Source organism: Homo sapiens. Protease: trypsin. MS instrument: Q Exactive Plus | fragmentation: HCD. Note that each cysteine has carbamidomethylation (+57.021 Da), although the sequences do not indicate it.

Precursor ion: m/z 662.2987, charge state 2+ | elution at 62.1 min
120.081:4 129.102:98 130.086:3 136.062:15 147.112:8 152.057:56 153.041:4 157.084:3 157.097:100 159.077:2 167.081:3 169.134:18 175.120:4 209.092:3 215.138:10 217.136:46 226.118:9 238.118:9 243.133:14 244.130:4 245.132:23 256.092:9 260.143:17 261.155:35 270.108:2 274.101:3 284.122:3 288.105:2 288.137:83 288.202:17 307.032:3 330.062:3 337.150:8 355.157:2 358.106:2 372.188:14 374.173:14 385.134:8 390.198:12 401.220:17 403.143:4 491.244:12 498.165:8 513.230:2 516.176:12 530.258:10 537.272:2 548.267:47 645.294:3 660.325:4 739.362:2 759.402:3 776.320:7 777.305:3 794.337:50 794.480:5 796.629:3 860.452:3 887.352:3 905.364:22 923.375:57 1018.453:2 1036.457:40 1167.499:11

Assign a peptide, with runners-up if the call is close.
#1 (carb)-LMIEMDGTENK	0.90

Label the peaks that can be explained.
147.112 is y1 | 261.155 is y2 | 390.198 is y3 | 491.244 is y4 | 548.267 is y5 | 794.337 is y7 | 923.375 is y8 | 1036.457 is y9 | 1167.499 is y10 | 157.097 is b1 | 288.137 is b2 | 401.220 is b3 | 530.258 is b4 | 130.086 is y1-NH3 | 244.130 is y2-NH3 | 372.188 is y3-H2O | 777.305 is y7-NH3 | 905.364 is y8-H2O | 1018.453 is y9-H2O | 129.102 is a1 | 260.143 is a2 | 159.077 is int GT | 215.138 is int IE-CO | 217.136 is int MI-CO | 243.133 is int IE | 245.132 is int MI | 256.092 is int DGT-H2O | 274.101 is int DGT | 374.173 is int MIE | 403.143 is int DGTE

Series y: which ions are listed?
y1, y2, y3, y4, y5, y7, y8, y9 and y10.

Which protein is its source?
Alpha-enolase (ENO1, P06733), residues 93 to 103.

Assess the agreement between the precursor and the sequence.
The mass error is -1.4 ppm, as the calculated m/z is 662.2996.